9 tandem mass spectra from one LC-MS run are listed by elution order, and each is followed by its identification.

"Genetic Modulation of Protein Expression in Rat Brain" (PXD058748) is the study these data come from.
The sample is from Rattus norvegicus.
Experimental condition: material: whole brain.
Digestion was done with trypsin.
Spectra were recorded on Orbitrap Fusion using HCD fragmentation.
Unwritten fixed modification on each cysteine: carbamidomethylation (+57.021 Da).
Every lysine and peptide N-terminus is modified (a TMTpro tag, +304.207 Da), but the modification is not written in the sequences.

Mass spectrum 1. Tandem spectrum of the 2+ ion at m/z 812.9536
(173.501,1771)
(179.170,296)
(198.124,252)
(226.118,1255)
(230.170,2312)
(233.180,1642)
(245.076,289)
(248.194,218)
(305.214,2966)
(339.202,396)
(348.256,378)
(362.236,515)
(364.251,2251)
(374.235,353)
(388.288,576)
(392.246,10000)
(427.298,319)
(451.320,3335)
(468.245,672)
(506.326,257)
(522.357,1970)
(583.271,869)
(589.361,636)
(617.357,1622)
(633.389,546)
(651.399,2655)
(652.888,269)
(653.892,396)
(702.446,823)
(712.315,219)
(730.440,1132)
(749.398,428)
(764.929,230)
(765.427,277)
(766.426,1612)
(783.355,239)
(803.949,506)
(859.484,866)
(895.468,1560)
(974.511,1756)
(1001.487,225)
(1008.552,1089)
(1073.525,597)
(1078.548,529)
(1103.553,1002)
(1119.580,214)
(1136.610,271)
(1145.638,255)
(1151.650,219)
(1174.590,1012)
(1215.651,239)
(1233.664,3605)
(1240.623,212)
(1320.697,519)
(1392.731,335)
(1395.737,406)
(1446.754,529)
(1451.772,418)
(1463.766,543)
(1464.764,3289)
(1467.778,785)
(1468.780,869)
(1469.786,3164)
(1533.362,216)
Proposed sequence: SPQLEDEAK [near certain, 99%]
Elemental formula: C58[13C]14H119N13[15N]4O24 | Calculated monoisotopic mass: 1623.8965 Da | Precursor error: -2.4 ppm | Bonds covered: 8 of 8 | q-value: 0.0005 | Taxon: Rattus norvegicus | Observed mass: 1623.893 Da
Labelled peaks: 392.25 = b1, 1233.66 = y8, 451.32 = y1, 305.21 = tag ion, 651.40 = y3, 364.25 = a1, 522.36 = y2, 974.51 = b6, 617.36 = b3, 766.43 = y4, 895.47 = y5, 226.12 = internal-PQ, 730.44 = b4, 1008.55 = y6, 1174.59 = b8, 1103.55 = b7, 583.27 = internal-PQLED, 859.48 = b5, 702.45 = a4, 468.25 = internal-PQLE, 589.36 = a3, 633.39 = y3-18, 803.95 = parent-18^2, 749.40 = y4-17, 339.20 = internal-PQL, 245.08 = internal-ED, 1136.61 = y7, 198.12 = internal-PQ-28, 1215.65 = y8-18, 712.32 = internal-PQLEDE, 1119.58 = y7-17

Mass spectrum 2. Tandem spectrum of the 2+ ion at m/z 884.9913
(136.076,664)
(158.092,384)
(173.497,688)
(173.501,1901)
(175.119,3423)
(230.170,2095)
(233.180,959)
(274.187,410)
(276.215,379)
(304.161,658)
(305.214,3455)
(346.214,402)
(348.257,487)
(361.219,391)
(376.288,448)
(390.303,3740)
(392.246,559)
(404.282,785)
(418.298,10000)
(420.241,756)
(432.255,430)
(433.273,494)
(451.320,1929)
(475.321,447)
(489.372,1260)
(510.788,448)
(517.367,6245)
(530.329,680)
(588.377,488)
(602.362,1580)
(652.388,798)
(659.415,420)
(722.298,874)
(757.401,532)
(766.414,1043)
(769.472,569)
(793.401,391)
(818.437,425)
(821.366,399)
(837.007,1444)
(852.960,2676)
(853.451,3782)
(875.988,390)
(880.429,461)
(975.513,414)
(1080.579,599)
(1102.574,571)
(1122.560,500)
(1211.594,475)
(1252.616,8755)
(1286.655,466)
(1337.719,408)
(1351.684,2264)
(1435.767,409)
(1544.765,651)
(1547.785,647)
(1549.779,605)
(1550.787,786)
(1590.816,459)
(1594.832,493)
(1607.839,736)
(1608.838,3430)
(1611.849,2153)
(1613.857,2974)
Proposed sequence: LVPSSYSEAVASVR [near certain, 99%]
Elemental formula: C72[13C]7H130N18[15N]2O25 | Calculated monoisotopic mass: 1767.9692 Da | Precursor error: -0.6 ppm | Bonds covered: 8 of 13 | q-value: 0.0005 | Taxon: Rattus norvegicus | Observed mass: 1767.968 Da
Labelled peaks: 418.30 = b1, 1252.62 = y12, 517.37 = b2, 390.30 = a1, 305.21 = tag ion, 175.12 = y1, 1351.68 = y13, 602.36 = y6, 489.37 = a2, 136.08 = imm. Y, 432.26 = y4, 818.44 = y8, 274.19 = y2, 1337.72 = b10, 361.22 = y3, 875.99 = parent-18^2, 158.09 = y1-17
Another precursor seems to contribute: QESGSSLEPPSGLALEDGAHVLR (3+), giving 652.39 = y6, 793.40 = b5, 880.43 = b6, 1080.58 = y10, 1122.56 = b8

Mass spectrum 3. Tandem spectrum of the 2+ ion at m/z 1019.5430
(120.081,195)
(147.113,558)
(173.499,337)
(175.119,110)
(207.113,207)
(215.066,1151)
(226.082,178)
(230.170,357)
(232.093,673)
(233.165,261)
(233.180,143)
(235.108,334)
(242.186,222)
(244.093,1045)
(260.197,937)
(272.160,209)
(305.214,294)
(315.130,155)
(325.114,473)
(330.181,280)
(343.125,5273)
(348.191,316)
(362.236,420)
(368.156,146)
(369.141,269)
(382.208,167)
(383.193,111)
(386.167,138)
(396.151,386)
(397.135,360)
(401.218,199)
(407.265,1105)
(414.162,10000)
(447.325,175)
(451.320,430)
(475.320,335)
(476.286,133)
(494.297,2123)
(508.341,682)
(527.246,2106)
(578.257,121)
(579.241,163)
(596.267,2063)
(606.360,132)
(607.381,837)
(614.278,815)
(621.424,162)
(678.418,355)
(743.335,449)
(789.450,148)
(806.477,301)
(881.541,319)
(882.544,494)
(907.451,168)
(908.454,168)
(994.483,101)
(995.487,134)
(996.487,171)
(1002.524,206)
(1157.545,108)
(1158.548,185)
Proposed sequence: GIMGEDSYPYIGK [very likely, 90%]
Elemental formula: C80[13C]14H146N16[15N]4O27S | Calculated monoisotopic mass: 2037.0738 Da | Precursor error: -1.2 ppm | Bonds covered: 9 of 12 | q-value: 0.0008 | Taxon: Rattus norvegicus | Observed mass: 2037.071 Da
Labelled peaks: 508.34 = y2, 451.32 = y1, 362.24 = b1, 475.32 = b2, 881.54 = y5, 305.21 = tag ion, 447.33 = a2, 908.45 = b6 iso1, 907.45 = b6, 621.42 = y3, 606.36 = b3, 1157.55 = b8, 994.48 = b7

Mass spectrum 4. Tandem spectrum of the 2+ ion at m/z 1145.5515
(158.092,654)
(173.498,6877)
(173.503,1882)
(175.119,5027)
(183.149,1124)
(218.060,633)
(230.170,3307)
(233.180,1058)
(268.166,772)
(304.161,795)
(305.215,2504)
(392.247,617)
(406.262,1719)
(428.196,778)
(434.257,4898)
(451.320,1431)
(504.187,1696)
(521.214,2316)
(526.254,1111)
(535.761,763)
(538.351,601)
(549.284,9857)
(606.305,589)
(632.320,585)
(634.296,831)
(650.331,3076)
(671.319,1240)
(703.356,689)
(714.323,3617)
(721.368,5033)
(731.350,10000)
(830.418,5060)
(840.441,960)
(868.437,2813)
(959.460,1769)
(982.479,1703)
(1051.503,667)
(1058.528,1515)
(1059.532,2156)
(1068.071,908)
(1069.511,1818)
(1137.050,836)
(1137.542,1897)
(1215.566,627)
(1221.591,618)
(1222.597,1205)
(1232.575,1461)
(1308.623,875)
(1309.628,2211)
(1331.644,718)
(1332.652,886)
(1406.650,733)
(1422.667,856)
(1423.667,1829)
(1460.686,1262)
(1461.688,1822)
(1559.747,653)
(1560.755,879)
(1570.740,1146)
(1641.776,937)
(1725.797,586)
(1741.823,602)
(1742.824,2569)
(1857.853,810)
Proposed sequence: EDTAFNSYVEVPIGCER [near certain, 99%]
Elemental formula: C93[13C]7H153N23[15N]2O34S | Calculated monoisotopic mass: 2289.0908 Da | Precursor error: -1.0 ppm | Bonds covered: 15 of 16 | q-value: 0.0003 | Taxon: Rattus norvegicus | Observed mass: 2289.088 Da
Labelled peaks: 731.35 = y6, 549.28 = b2, 830.42 = y7, 721.37 = b4, 175.12 = y1, 434.26 = b1, 714.32 = y6-17, 650.33 = b3, 868.44 = b5, 305.22 = tag ion, 521.21 = y4, 1461.69 = b10 iso1, 1069.51 = b7, 959.46 = y8, 406.26 = a1, 982.48 = b6, 504.19 = y4-17, 1058.53 = y9, 1232.58 = b8, 1460.69 = b10, 840.44 = a5, 1332.65 = b9 iso1, 1560.76 = b11 iso1, 1308.62 = y11, 1422.67 = y12, 634.30 = y5, 304.16 = y2, 428.20 = internal-PIGC, 268.17 = internal-PIG, 1331.64 = b9, 703.36 = b4-18, 1051.50 = b7-18, 158.09 = y1-17, 1559.75 = b11, 218.06 = internal-GC, 1221.59 = y10, 1741.82 = y15, 632.32 = b3-18

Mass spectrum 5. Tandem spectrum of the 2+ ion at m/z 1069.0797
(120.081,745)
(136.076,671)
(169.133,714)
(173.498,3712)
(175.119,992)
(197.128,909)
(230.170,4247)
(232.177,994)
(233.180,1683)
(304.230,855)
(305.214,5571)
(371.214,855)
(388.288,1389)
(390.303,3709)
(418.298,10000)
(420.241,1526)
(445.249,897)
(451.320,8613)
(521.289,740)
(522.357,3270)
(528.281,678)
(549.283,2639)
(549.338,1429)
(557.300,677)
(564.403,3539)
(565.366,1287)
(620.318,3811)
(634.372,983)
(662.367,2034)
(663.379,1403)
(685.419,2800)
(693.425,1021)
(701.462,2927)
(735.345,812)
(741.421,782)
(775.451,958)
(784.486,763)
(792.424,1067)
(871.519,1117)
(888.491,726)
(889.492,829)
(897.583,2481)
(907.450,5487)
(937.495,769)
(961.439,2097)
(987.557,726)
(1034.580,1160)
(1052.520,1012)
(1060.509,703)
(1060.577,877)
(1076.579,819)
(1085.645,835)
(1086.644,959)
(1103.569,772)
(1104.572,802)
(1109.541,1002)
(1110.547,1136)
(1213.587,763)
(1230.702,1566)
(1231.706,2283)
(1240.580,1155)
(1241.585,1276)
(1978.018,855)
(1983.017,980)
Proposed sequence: LMNEDPVYSVYAK [near certain, 99%]
Elemental formula: C85[13C]14H155N17[15N]4O28S | Calculated monoisotopic mass: 2136.1422 Da | Precursor error: +1.2 ppm | Bonds covered: 11 of 12 | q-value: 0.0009 | Taxon: Rattus norvegicus | Observed mass: 2136.145 Da
Labelled peaks: 418.30 = b1, 451.32 = y1, 305.21 = tag ion, 907.45 = b5, 390.30 = a1, 522.36 = y2, 685.42 = y3, 1231.71 = y8 iso1, 1230.70 = y8, 549.34 = b2, 663.38 = b3, 1034.58 = y6, 871.52 = y5, 792.42 = b4, 1104.57 = b7 iso1, 1103.57 = b7, 784.49 = y4, 136.08 = imm. Y

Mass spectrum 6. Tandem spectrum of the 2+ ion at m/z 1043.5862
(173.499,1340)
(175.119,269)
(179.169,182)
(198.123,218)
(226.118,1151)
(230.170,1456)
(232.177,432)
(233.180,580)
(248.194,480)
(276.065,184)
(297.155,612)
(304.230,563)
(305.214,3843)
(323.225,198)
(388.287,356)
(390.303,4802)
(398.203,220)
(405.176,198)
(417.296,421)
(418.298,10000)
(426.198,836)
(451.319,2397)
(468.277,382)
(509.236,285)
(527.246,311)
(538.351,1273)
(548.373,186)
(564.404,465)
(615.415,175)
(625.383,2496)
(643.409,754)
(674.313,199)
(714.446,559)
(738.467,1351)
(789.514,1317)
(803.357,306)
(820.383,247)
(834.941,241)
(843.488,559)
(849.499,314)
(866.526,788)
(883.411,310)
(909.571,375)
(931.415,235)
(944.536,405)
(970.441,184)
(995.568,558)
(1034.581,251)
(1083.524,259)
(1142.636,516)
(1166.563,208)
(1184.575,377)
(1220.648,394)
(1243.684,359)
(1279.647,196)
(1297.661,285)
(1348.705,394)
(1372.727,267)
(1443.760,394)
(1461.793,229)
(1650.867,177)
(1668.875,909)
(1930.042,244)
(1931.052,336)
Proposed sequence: YGENDSLTLPQLK [very likely, 90%]
Elemental formula: C81[13C]14H154N18[15N]4O29 | Calculated monoisotopic mass: 2085.1603 Da | Precursor error: -1.2 ppm | Bonds covered: 8 of 12 | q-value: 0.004 | Taxon: Rattus norvegicus | Observed mass: 2085.158 Da
Labelled peaks: 305.21 = tag ion, 451.32 = y1, 789.51 = y4, 564.40 = y2, 468.28 = b1, 1184.58 = b8, 883.41 = b5, 1297.66 = b9, 1083.52 = b7, 1034.58 = parent-18^2, 1166.56 = b8-18, 1279.65 = b9-18, 970.44 = b6

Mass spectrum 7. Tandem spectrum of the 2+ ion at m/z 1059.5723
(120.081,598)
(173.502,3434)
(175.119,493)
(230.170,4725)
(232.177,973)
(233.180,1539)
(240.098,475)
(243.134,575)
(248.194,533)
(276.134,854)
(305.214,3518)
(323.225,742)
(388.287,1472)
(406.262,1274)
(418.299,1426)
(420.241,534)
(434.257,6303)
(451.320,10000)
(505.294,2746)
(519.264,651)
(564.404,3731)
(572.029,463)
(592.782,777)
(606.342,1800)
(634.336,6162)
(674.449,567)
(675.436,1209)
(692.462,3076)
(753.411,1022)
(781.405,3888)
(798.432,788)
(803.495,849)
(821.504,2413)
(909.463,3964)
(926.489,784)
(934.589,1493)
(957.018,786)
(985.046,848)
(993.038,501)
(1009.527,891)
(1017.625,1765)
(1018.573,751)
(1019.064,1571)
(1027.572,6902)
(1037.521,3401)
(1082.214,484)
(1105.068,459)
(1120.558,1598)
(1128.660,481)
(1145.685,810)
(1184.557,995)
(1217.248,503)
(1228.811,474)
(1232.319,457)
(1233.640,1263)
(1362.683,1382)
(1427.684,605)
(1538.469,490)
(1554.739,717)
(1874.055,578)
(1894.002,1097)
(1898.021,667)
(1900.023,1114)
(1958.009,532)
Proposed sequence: EAEFQQM(ox)LEQLK [near certain, 99%]
Elemental formula: C81[13C]14H154N18[15N]4O29S | Calculated monoisotopic mass: 2117.1324 Da | Precursor error: -1.1 ppm | Bonds covered: 11 of 11 | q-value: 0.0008 | Observed mass: 2117.130 Da
Labelled peaks: 451.32 = y1, 1027.57 = parent-64^2, 434.26 = b1, 634.34 = b3, 909.46 = b5, 781.41 = b4, 564.40 = y2, 305.21 = tag ion, 1037.52 = b6, 692.46 = y3, 505.29 = b2, 821.50 = y4, 606.34 = a3, 1017.63 = y6-64, 1120.56 = b7-64, 934.59 = y5, 1362.68 = b9-64, 406.26 = a1, 1233.64 = b8-64, 675.44 = y3-17, 753.41 = a4, 1184.56 = b7, 1009.53 = a6, 276.13 = internal-FQ, 803.50 = y4-18, 1145.69 = y7-64, 1554.74 = b10, 120.08 = imm. F, 243.13 = internal-LE, 674.45 = y3-18

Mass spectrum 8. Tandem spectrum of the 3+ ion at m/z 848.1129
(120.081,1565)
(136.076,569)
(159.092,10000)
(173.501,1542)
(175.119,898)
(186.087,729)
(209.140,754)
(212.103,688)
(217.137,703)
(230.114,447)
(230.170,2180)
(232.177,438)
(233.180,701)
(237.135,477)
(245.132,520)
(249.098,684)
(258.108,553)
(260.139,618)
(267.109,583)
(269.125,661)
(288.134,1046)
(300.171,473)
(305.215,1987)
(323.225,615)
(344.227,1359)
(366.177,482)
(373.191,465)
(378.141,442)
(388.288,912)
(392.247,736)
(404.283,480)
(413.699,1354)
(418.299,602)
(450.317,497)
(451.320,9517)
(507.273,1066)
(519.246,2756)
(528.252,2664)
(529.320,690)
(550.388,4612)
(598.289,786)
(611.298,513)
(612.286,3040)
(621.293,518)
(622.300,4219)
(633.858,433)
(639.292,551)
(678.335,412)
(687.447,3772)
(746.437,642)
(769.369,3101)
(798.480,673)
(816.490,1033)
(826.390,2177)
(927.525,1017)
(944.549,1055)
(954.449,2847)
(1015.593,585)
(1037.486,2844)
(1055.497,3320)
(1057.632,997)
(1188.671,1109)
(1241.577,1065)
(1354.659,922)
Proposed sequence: SDDFGQTWIMIQEHVK [near certain, 99%]
Elemental formula: C102[13C]14H178N24[15N]4O33S | Calculated monoisotopic mass: 2541.3183 Da | Precursor error: -0.6 ppm | Bonds covered: 15 of 15 | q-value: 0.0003 | Taxon: Rattus norvegicus | Observed mass: 2541.317 Da
Labelled peaks: 159.09 = imm. W, 451.32 = y1, 550.39 = y2, 622.30 = b3, 687.45 = y3, 1055.50 = b7, 769.37 = b4, 954.45 = b6, 1037.49 = b7-18, 826.39 = b5, 305.22 = tag ion, 120.08 = imm. F, 344.23 = y3^2, 1188.67 = y7, 507.27 = b2, 1241.58 = b8, 944.55 = y5, 288.13 = internal-TW, 816.49 = y4, 927.53 = y5-17, 1057.63 = y6, 1354.66 = b9, 209.14 = internal-HV-28, 392.25 = b1, 186.09 = internal-GQ, 217.14 = internal-IM-28, 529.32 = y6^2, 212.10 = internal-QT-18, 249.10 = internal-EH-18, 798.48 = y4-18, 260.14 = internal-TW-28, 267.11 = internal-EH, 258.11 = internal-QE, 245.13 = internal-IM, 366.18 = internal-EHV, 237.14 = internal-HV, 300.17 = internal-WI, 373.19 = internal-MIQ, 230.11 = internal-QT

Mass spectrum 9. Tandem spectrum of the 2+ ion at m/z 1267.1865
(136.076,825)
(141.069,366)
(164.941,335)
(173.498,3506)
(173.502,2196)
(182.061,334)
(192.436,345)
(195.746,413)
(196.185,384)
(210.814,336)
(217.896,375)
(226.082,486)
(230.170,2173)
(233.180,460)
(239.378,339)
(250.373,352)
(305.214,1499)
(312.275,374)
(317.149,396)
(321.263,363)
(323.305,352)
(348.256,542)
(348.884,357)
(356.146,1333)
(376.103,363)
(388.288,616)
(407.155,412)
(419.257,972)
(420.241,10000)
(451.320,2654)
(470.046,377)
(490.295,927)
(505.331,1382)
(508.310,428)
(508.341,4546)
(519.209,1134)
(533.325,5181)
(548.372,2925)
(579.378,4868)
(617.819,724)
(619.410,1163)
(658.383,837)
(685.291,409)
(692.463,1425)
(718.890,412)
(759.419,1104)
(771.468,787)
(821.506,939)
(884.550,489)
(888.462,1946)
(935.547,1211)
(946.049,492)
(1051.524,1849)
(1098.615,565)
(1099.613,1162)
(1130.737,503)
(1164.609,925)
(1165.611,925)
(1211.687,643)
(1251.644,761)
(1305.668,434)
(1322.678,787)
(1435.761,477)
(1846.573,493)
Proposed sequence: DLPEEYLSAIYNEIAGK [near certain, 99%]
Elemental formula: C103[13C]14H183N21[15N]4O36 | Calculated monoisotopic mass: 2532.3609 Da | Precursor error: -1.0 ppm | Bonds covered: 15 of 16 | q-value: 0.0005 | Observed mass: 2532.358 Da
Labelled peaks: 420.24 = b1, 533.33 = b2, 579.38 = y3, 508.34 = y2, 451.32 = y1, 888.46 = b5, 1051.52 = b6, 305.21 = tag ion, 692.46 = y4, 505.33 = a2, 356.15 = internal-PEE, 935.55 = y6, 519.21 = internal-PEEY, 759.42 = b4, 821.51 = y5, 1165.61 = b7 iso1, 1164.61 = b7, 136.08 = imm. Y, 1322.68 = b9, 1251.64 = b8, 1211.69 = y8, 1098.62 = y7, 1435.76 = b10, 407.16 = internal-YNE